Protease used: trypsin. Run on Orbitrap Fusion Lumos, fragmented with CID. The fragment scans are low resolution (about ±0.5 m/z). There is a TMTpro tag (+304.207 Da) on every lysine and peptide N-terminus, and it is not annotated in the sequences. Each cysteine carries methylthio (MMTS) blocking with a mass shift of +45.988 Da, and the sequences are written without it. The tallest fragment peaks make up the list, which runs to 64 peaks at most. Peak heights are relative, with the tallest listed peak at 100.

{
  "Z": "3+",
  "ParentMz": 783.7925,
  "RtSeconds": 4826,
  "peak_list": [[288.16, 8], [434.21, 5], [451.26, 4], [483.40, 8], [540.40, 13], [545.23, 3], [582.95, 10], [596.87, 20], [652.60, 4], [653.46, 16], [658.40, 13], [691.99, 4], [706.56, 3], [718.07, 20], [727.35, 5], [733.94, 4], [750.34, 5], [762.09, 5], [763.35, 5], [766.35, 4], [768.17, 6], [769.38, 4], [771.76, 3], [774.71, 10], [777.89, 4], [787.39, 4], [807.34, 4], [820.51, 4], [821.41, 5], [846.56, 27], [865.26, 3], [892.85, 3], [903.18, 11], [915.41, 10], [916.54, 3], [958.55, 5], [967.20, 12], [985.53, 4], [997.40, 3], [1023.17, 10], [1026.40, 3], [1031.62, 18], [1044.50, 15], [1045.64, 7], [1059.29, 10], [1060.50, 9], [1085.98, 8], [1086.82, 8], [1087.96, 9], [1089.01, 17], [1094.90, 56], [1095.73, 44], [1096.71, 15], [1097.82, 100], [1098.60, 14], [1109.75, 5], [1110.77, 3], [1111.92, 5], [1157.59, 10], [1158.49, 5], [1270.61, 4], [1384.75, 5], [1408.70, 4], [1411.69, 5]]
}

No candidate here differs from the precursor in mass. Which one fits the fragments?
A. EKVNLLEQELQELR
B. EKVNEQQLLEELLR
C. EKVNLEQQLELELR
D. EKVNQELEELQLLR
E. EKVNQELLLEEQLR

EKVNLLEQELQELR, option A. Number of matched b and y ions: 21 for A, 9 for B, 12 for C, 10 for D and 13 for E.

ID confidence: high
Interpreted peaks: 288.16 y2; 434.21 b1; 483.40 b3^2; 540.40 b4^2; 545.23 y4; 596.87 b5^2; 653.46 b6^2; 658.40 y5; 718.07 b7^2; 777.89 p-H2O^3; 787.39 y6; 846.56 b9^2; 903.18 b10^2; 915.41 y7; 916.54 y7 isotope; 967.20 b11^2; 1031.62 b12^2; 1044.50 y8; 1045.64 y8 isotope; 1087.96 b13^2; 1157.59 y9; 1158.49 y9 isotope; 1270.61 y10; 1384.75 y11